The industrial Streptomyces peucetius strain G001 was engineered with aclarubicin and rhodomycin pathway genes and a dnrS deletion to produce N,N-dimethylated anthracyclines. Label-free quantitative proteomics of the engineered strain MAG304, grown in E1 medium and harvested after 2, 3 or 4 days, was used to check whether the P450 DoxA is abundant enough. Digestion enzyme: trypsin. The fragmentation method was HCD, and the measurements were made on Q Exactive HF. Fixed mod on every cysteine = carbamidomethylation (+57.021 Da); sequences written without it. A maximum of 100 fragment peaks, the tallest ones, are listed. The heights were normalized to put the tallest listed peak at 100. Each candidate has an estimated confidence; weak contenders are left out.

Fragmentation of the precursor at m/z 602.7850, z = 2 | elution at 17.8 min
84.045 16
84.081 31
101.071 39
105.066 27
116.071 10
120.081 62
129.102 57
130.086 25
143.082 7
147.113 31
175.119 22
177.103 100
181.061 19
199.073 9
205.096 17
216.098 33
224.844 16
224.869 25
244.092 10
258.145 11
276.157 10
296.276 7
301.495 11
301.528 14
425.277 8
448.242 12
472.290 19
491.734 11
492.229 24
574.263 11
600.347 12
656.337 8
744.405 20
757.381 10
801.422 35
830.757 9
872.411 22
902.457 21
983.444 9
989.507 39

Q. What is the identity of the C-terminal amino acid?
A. K, that is, lysine.

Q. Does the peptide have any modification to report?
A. Nope.

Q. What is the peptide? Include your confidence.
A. GFQDTHATAEK
Estimated confidence: near certain

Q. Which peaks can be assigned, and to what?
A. 84.045 is immonium E-H2O, 84.081 is immonium K-NH3, 101.071 is immonium Q, 120.081 is immonium F, 129.102 is y1-H2O, 130.086 is y1-NH3, 147.113 is y1, 177.103 is a2, 205.096 is b2, 216.098 is QD-CO internal, 244.092 is QD internal, 258.145 is y2-H2O, 276.157 is y2, 448.242 is y4, 491.734 is y9-H2O++, 492.229 is y9-NH3++, 574.263 is y10++, 656.337 is y6, 757.381 is y7, 872.411 is y8, 983.444 is y9-NH3

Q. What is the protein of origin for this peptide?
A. Arginine biosynthesis bifunctional protein ArgJ (argJ, A0ABY6I592), residues 82 to 92.

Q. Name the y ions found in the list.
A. y1, y2, y4, y6, y7, y8 and y10.